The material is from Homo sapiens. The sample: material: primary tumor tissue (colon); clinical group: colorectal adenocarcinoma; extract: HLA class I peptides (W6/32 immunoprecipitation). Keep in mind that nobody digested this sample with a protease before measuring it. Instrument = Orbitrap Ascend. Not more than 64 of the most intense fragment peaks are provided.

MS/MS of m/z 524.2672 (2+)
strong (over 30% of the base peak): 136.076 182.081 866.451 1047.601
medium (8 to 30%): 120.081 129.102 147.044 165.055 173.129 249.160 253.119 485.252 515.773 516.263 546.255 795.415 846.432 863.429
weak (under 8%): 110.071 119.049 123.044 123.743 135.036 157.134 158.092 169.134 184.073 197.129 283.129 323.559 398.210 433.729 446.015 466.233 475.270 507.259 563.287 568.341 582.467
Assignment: YLAHPVNAY
Confidence: secure, 99%
Calculated monoisotopic mass: 1046.5185 Da
Mass error: +1.3 ppm
Intensity explained: 45%
Bonds covered: 4 of 8
Protein match: Prolyl 4-hydroxylase subunit alpha-2 (P4HA2, O15460)
Precursor neutral mass: 1046.520 Da
Residues whose order the peaks leave open: Y1-H4, V6-N7
Fragment assignments:
mz,ion
182.081,y1
253.119,y2
466.233,y4
563.287,y5
485.252,b4
795.415,b7
398.210,b7^2+
866.451,b8
433.729,b8^2+
546.255,y5-NH3
249.160,a2
169.134,internal PV-CO
197.129,internal PV
110.071,Imm-H
136.076,Imm-Y